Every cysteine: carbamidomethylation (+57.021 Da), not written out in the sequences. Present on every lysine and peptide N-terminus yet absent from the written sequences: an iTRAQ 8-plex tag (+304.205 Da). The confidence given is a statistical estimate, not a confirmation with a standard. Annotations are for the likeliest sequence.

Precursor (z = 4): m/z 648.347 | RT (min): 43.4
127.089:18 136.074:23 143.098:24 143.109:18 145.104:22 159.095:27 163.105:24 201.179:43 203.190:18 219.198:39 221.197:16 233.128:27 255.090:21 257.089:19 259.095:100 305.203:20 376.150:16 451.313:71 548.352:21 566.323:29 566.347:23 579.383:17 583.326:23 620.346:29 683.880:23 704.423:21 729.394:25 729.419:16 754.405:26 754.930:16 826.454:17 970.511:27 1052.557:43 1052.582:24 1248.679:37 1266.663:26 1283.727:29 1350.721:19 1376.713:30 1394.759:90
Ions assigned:
- y1, 451.313
- y2, 566.347
- y3, 729.419
- y4, 826.454
- y6, 970.511
- b3, 620.346
- b6, 1052.557
- b7²⁺, 583.326
- b8, 1266.663
- b9, 1394.759
- b10²⁺, 754.405
- y2-H2O, 548.352
- b8-H2O, 1248.679
- b9-H2O, 1376.713
- internal-PYD, 376.150
- imm. Y, 136.074
Peptide call: SLDRFELTQLLSGPYDK (99%)
Chemical formula: C103[13C]14H188N28[15N]2O35
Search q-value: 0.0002
Stretches of unproven order: S1-D3, R4-E6, S12-G13

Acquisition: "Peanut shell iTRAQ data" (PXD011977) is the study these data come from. Sample origin: Arachis hypogaea. The digesting enzyme was trypsin. Spectra were acquired on TripleTOF 5600.